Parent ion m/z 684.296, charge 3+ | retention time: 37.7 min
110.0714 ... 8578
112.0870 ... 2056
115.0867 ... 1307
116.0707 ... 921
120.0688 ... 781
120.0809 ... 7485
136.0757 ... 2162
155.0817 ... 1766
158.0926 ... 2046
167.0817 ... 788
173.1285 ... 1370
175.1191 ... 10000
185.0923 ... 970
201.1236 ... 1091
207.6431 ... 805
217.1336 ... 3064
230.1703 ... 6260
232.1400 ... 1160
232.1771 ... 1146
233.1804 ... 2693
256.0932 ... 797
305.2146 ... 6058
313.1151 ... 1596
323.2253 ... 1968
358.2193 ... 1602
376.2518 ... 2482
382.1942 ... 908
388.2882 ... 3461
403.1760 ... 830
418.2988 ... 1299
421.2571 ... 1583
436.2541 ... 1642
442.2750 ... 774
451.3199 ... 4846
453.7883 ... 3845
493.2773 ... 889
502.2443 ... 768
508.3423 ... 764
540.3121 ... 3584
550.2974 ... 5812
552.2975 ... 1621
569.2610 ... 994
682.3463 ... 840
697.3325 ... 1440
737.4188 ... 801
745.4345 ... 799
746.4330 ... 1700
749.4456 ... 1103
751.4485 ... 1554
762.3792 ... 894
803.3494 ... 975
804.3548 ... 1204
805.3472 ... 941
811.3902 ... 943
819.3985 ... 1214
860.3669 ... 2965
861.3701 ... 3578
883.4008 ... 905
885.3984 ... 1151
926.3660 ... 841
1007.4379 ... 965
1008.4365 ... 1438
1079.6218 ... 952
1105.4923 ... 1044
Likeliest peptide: [TMTpro]-MGGM[Oxidation]EGPFGGGM[Oxidation]ENMGR (confidence 0.60); [TMTpro]-MGGM[Oxidation]EGPFGGGMENM[Oxidation]GR (confidence 0.30)
Protein: Heterogeneous nuclear ribonucleoprotein M (HNRNPM, P52272)
Position in protein: 346-362
Measured neutral mass: 2049.866 Da
Fragment annotation under the best match: 112.0870 (immonium R-NH3) | 120.0809 (immonium F) | 158.0926 (y1-NH3) | 175.1191 (y1) | 232.1400 (y2) | 305.2146 (cleaved tag) | 436.2541 (b1) | 493.2773 (b2) | 550.2974 (b3) | 697.3325 (b4) | 762.3792 (b5-CH4SO) | 803.3494 (y8-CH4SO) | 819.3985 (b6-CH4SO) | 860.3669 (y9-CH4SO) | 883.4008 (b6) | 1007.4379 (y10-CH4SO)

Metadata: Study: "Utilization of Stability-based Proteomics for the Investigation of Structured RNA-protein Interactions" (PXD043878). This one is from Homo sapiens. For digestion, trypsin was used. Fragmentation: HCD; instrument: Orbitrap Exploris 480.